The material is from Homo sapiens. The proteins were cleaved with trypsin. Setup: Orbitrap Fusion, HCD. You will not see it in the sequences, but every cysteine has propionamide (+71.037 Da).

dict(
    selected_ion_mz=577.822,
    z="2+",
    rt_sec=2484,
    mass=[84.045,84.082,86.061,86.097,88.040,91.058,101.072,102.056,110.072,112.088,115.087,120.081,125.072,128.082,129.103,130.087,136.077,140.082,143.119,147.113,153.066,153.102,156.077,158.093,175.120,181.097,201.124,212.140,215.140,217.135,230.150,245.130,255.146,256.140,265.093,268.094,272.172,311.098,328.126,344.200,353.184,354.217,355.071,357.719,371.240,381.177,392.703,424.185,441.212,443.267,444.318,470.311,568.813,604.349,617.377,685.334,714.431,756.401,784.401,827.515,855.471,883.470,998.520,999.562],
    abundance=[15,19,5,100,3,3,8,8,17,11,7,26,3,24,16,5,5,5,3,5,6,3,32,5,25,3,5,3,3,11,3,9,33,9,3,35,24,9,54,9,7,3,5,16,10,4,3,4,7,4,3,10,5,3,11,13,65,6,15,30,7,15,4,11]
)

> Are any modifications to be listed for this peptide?
No, none.

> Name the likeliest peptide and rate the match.
GAQPSPFVPVR
How sure: fairly high

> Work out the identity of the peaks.
imm(Q-NH3) 84.045; a2 101.072; imm(R-NH3) 112.088; imm(F) 120.081; y1-NH3 158.093; y1 175.120; PFV internal 344.200; y3-NH3 354.217; y6++ 357.719; y3 371.240; b5-NH3 424.185; b5 441.212; FVPV internal 443.267; y4 470.311; p-H2O++ 568.813; y5 617.377; b7 685.334; y6 714.431; a8 756.401; b8 784.401